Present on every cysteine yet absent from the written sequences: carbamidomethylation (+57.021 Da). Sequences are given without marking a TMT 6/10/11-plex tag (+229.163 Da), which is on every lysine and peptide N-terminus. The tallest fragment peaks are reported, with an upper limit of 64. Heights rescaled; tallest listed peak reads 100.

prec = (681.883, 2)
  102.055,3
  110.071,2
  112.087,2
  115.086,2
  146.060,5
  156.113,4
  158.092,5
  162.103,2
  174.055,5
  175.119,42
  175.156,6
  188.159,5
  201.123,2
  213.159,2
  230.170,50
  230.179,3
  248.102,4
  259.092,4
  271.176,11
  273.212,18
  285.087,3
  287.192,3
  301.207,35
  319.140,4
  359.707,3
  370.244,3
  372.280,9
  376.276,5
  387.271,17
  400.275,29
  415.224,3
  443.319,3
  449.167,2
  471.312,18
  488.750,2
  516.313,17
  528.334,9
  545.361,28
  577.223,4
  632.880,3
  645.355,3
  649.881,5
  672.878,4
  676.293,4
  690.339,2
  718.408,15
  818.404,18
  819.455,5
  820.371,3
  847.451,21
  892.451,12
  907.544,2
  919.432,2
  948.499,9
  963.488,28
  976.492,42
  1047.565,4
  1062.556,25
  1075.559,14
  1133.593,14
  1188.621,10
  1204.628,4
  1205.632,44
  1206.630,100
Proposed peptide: AVAGW[+3.9949]EEVLR
Estimated confidence: 0.90
Runners-up: none found
Modifications: oxidation to kynurenine on W5; Chemical formula: C58[13C]4H100N15[15N]O18; Monoisotopic mass: 1361.7506 Da; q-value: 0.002; Order not fixed by the main ion series: none
Explained peaks: imm. E = 102.055 | imm. R-NH3 = 112.087 | y1-NH3 = 158.092 | y1 = 175.119 | VL internal = 213.159 | intact tag = 230.170 | GW[+3.9949] internal = 248.102 | EE internal = 259.092 | y2-NH3 = 271.176 | a1 = 273.212 | b1 = 301.207 | AGW[+3.9949] internal = 319.140 | y3-NH3 = 370.244 | a2 = 372.280 | y3 = 387.271 | b2 = 400.275 | a3 = 443.319 | W[+3.9949]EE internal = 449.167 | b3 = 471.312 | y4 = 516.313 | b4 = 528.334 | y5 = 645.355 | parent-H2O++ = 672.878 | b5 = 718.408 | y6-NH3 = 818.404 | a6 = 819.455 | b6 = 847.451 | y7 = 892.451 | a7 = 948.499 | y8 = 963.488 | b7 = 976.492 | a8 = 1047.565 | y9 = 1062.556 | b8 = 1075.559

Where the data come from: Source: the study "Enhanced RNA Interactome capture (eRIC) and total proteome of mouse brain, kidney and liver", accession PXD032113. The origin of the sample is Mus musculus. Recorded for this sample: strain: C57BL/6J; genotype: wild type. The peptides result from digestion with trypsin. Acquired on Orbitrap Fusion Lumos.